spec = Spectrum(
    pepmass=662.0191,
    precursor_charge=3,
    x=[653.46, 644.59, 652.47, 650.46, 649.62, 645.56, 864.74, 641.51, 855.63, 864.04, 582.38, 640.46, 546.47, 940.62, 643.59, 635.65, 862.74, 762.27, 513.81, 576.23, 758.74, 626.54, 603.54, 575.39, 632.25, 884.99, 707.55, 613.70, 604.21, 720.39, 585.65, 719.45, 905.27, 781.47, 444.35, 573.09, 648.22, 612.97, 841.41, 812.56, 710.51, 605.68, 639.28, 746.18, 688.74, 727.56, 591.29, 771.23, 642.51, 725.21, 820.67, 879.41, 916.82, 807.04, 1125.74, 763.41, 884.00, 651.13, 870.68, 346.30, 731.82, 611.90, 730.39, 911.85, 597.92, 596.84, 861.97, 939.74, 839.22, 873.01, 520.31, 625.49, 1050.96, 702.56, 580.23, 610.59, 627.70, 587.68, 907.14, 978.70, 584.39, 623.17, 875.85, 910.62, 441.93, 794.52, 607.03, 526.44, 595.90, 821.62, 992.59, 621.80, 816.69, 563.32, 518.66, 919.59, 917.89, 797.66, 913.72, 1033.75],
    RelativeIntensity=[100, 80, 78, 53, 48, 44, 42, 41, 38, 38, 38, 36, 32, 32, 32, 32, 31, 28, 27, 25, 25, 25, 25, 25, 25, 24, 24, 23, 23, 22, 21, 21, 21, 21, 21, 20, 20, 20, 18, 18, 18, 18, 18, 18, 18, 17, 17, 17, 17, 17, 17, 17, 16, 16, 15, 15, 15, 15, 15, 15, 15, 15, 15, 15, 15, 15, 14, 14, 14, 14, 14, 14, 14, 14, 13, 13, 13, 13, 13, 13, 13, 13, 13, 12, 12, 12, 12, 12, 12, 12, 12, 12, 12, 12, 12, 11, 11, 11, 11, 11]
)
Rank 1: SAVDAFSYVQGTVLSLAQK (0.99)
PTMs: none
Chemical formula: C89H142N22O29
Calculated monoisotopic mass: 1983.0313 Da
Precursor mass error: +2.1 ppm
Intensity explained: 15%
Backbone bonds with an ion: 13 of 18
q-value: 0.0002
Identified fragments:
346.30,y3
546.47,y5
758.74,y7
916.82,y9
771.23,y14^2
864.04,y16^2
913.72,y17^2
444.35,b5
591.29,b6
841.41,b8
940.62,b9
1125.74,b11
855.63,b17^2
919.59,b18^2
917.89,y9 isotope

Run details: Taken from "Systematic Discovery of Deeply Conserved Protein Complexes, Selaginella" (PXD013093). The biological source of the sample is Selaginella moellendorffii. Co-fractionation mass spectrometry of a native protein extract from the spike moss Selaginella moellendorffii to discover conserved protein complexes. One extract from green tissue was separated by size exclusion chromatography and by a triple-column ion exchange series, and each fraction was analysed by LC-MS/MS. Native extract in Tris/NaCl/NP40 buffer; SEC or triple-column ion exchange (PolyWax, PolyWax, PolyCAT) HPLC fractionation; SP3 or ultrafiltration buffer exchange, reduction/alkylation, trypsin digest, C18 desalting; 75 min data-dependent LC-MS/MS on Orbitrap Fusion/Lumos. Recorded for this sample: run type: fraction series; material: green tissue; extract: native protein extract, size exclusion chromatography; fraction: SEC fraction 12. The digest was prepared with trypsin. Data were collected on Orbitrap Fusion Lumos. Low-resolution MS/MS; allow 0.5 m/z on fragment masses.